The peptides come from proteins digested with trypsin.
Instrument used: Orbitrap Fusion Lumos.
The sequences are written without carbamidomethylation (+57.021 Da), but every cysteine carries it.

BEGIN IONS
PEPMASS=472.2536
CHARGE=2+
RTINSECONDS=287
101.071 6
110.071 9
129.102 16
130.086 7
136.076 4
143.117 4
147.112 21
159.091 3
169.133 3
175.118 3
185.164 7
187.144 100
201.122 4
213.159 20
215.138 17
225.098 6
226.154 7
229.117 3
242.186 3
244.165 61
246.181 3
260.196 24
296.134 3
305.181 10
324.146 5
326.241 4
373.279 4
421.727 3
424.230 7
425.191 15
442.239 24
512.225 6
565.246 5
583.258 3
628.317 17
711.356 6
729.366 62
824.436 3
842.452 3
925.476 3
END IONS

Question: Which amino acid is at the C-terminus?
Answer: Lysine (K)

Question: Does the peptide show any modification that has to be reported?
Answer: No modification to report.

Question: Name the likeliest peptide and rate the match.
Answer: {"TLTWHSAK": "99%"}

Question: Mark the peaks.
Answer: {"imm(H)": 110.071, "y1-H2O": 129.102, "y1-NH3": 130.086, "y1": 147.112, "imm(W)": 159.091, "a2": 187.144, "y2-NH3": 201.122, "b2": 215.138, "HS internal": 225.098, "HSA internal": 296.134, "y3": 305.181, "WH internal": 324.146, "y7^2": 421.727, "y4-H2O": 424.230, "TWH internal": 425.191, "y4": 442.239, "TWHS internal": 512.225, "y5": 628.317, "y6-H2O": 711.356, "y6": 729.366, "y7-H2O": 824.436, "y7": 842.452}

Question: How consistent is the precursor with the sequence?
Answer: Taking 472.2534 as the calculated m/z, the error equals +0.4 ppm.

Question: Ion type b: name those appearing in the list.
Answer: b2.

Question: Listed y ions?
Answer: y1, y3, y4, y5, y6 and y7.

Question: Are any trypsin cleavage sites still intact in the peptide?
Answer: Zero.